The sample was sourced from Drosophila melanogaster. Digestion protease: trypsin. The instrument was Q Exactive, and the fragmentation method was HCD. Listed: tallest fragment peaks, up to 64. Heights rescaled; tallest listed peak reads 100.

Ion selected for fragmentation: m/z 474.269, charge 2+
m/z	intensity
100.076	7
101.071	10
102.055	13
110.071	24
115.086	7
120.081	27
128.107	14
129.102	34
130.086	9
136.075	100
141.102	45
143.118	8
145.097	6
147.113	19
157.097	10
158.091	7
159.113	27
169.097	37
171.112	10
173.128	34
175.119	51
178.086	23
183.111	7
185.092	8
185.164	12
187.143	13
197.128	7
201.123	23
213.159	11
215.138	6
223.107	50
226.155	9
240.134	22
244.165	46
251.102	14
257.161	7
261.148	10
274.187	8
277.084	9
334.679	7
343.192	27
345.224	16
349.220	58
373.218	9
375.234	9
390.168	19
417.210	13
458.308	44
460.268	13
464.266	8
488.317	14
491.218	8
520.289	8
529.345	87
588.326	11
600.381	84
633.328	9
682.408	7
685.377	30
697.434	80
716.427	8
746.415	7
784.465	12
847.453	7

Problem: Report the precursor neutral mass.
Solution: 946.523 Da, i.e. (m/z − 1.00728) × 2.

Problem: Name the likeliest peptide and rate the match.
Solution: YSPAALAVR, 99%

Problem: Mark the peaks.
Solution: {"y1+": 175.119, "y2+": 274.187, "y3+": 345.224, "y4+": 458.308, "y5+": 529.345, "y6+": 600.381, "y7+": 697.434, "y7++": 349.220, "y8+": 784.465, "b2+": 251.102, "y1-NH3+": 158.091, "y2-NH3+": 257.161, "a2+": 223.107, "PA-CO internal": 141.102, "AV-CO internal": 143.118, "SP-CO internal": 157.097, "PA internal": 169.097, "AV internal": 171.112, "SP internal": 185.092, "PAA internal": 240.134, "Imm-Y": 136.075}

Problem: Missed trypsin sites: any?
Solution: No.

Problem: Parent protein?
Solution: RNA helicase (fs(1)Yb, A0A075BHV8), residues 839 to 847 (other genes whose proteins hold it: 1).

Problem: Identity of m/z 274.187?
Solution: You are looking at y2+ at m/z 274.187, which corresponds to the last 2 residues (VR), charge 1+.